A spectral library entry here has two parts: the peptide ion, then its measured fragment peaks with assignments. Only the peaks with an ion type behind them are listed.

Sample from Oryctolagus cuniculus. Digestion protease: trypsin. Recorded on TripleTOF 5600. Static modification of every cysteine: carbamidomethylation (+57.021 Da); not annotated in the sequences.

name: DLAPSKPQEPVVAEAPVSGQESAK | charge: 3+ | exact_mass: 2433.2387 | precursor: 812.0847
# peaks
902.450 : 100 <y9> / 706.333 : 91 <y7> / 1162.592 : 73 <b11> / 201.124 : 54 <a2> / 300.156 : 48 <b3> / 305.188 : 45 <y3> / 903.441 : 43 <y18-NH3²⁺> / 885.442 : 43 <y9-NH3>
973.499 : 37 <y10> / 434.223 : 31 <y4> / 129.103 : 31 <y1-H2O> / 147.112 : 31 <y1> / 619.300 : 31 <y6> / 229.119 : 24 <b2> / 567.309 : 24 <PVVAEA internal> / 1173.573 : 19 <y12>
1102.523 : 18 <y11> / 1272.639 : 13 <y13>
END
Certainty: very strong

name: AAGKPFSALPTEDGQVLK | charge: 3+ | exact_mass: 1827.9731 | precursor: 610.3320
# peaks
730.391 : 100 <b8> / 129.102 : 93 <y1-H2O> / 332.163 : 92 <PFS internal> / 403.195 : 77 <PFSA internal> / 301.112 : 75 <DGQ internal> / 986.518 : 72 <y9> / 443.178 : 70 <PTED internal> / 430.155 : 60 <EDGQ internal>
544.345 : 57 <y5> / 788.416 : 55 <y7> / 260.197 : 54 <y2> / 969.499 : 48 <y9-NH3> / 889.466 : 42 <y8> / 147.113 : 36 <y1> / 143.082 : 31 <b2> / 346.124 : 30 <TED internal>
641.338 : 30 <b7-H2O> / 359.262 : 25 <y3> / 328.202 : 24 <b4>
END
Certainty: very strong

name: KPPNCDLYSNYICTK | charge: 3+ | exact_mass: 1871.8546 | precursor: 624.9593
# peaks
136.076 : 100 <Y immonium> / 584.212 : 77 <PPNCD internal> / 712.312 : 70 <b6> / 825.388 : 53 <b7> / 129.103 : 40 <y1-H2O> / 487.163 : 30 <PNCD internal> / 697.298 : 30 <PPNCDL internal> / 365.147 : 28 <YSN internal>
780.373 : 20 <y6-H2O> / 390.183 : 15 <y3-H2O> / 408.191 : 15 <y3> / 478.227 : 14 <LYSN internal> / 521.271 : 13 <y4> / 230.151 : 13 <y2-H2O> / 309.157 : 12 <PPN internal> / 695.287 : 12 <b6-NH3>
226.152 : 12 <b2> / 437.247 : 11 <b4> / 988.440 : 11 <b8> / 390.106 : 9 <NCD internal> / 147.114 : 7 <y1> / 248.161 : 7 <y2> / 885.420 : 7 <y7> / 694.295 : 7 <b6-H2O>
808.377 : 7 <b7-NH3>
END
Certainty: very strong

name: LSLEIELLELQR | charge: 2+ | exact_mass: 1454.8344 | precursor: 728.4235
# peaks
900.519 : 100 <y7> / 1013.598 : 77 <y8> / 658.392 : 55 <y5> / 771.472 : 54 <y6> / 1142.634 : 50 <y9> / 243.134 : 50 <LE internal> / 201.124 : 36 <b2> / 545.305 : 35 <y4>
215.139 : 34 <LE-CO internal> / 296.196 : 30 <b3-H2O> / 330.169 : 23 <SLE internal> / 1342.737 : 20 <y11> / 443.243 : 18 <b4> / 425.247 : 15 <b4-H2O> / 485.262 : 13 <LEIE internal> / 173.130 : 10 <a2>
175.120 : 10 <y1> / 225.124 : 10 <LE-H2O internal> / 883.475 : 10 <y7-NH3> / 372.175 : 8 <EIE internal> / 556.341 : 8 <b5> / 882.498 : 8 <y7-H2O> / 286.153 : 8 <y2-NH3>
END
Certainty: very strong

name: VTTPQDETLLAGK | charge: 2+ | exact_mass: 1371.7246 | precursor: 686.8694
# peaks
536.291 : 100 <y10²⁺> / 846.450 : 87 <y8> / 1071.574 : 79 <y10> / 275.173 : 67 <y3> / 470.190 : 60 <PQDE internal> / 183.110 : 56 <b2-H2O> / 341.147 : 50 <PQD internal> / 204.134 : 38 <y2>
974.523 : 36 <y9> / 388.253 : 35 <y4> / 284.159 : 35 <b3-H2O> / 577.803 : 33 <y11-H2O²⁺> / 328.114 : 32 <DET-H2O internal> / 346.123 : 29 <DET internal> / 957.495 : 26 <y9-NH3> / 173.129 : 23 <a2>
1172.617 : 23 <y11> / 130.086 : 18 <y1-NH3> / 731.434 : 18 <y7> / 147.116 : 18 <y1>
END
Certainty: very strong